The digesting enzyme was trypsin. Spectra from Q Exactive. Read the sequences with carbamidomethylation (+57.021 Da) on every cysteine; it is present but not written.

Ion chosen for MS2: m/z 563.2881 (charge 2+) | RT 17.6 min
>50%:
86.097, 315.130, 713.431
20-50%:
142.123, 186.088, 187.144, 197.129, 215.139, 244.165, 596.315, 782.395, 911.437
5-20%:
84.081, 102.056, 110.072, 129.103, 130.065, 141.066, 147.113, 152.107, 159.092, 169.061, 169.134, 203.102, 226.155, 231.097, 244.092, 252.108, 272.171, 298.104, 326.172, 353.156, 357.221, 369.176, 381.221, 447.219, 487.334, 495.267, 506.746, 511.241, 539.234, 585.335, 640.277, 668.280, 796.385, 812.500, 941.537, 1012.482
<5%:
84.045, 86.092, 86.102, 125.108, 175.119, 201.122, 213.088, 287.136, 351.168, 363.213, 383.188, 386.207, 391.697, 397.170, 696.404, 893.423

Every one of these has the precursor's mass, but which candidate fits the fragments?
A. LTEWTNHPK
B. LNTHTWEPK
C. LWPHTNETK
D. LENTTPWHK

Candidate A.

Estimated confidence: very high, 99%
Assigned peaks:
- 147.113: y1
- 244.165: y2
- 381.221: y3
- 495.267: y4
- 596.315: y5
- 782.395: y6
- 391.697: y6++
- 911.437: y7
- 1012.482: y8
- 506.746: y8++
- 215.139: b2
- 129.103: y1-H2O
- 226.155: y2-H2O
- 363.213: y3-H2O
- 383.188: y6-NH3++
- 893.423: y7-H2O
- 447.219: y7-H2O++
- 197.129: b2-H2O
- 326.172: b3-H2O
- 187.144: a2
- 203.102: int TE-CO
- 213.088: int TE-H2O
- 231.097: int TE
- 252.108: int NH
- 353.156: int TNH
- 539.234: int WTNH
- 84.045: E-H2O immonium
- 84.081: K-NH3 immonium
- 86.097: L/I immonium
- 102.056: E immonium
- 110.072: H immonium
- 159.092: W immonium
Likely co-fragmented peptide: ANEVPEAIRK/2 at m/z 563.81, with b2 186.088, b3 315.130, y4 487.334, y6 713.431, y7 812.500, y8 941.537